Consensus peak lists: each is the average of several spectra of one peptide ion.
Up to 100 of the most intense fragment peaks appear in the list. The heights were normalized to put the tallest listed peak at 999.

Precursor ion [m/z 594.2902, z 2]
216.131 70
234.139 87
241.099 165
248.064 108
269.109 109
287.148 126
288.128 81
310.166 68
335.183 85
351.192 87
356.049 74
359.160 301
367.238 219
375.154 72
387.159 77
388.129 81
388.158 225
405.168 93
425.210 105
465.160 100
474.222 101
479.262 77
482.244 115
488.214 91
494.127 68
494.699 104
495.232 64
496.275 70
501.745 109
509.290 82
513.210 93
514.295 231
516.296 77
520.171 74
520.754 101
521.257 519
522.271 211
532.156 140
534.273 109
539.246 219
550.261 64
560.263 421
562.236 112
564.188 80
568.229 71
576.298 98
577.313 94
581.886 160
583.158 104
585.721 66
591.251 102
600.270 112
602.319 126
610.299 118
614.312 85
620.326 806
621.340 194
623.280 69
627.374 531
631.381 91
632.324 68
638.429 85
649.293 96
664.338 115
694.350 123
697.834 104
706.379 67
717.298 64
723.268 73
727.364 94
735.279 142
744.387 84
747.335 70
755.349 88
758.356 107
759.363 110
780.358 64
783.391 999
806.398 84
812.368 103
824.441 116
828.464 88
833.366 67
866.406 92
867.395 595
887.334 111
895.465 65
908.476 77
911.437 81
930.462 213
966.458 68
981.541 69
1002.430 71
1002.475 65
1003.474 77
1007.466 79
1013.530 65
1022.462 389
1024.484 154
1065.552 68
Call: EGAFYVWTSK
Probability: 0.99
Calculated monoisotopic mass: 1186.5659 Da | Bond coverage: 6 of 9 | Residues whose order the peaks leave open: E1-A3, S9-K10
Matched peaks: 783.391 [y(6)]; 620.326 [y(5)]; 521.257 [y(4)]; 930.462 [y(7)]; 621.340 [y(5) isotope]; 602.319 [y(5)-H2O]; 474.222 [VWTS internal]; 520.754 [y(9)-H2O^2+]; 649.293 [b(6)-H2O]; 405.168 [b(4)]; 234.139 [y(2)]; 335.183 [y(3)]; 387.159 [b(4)-H2O]; 375.154 [WTS internal]; 568.229 [b(5)]; 216.131 [y(2)-H2O]; 550.261 [YVWT internal]

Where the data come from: Species of origin: Zea mays. Precursors were fragmented using CID.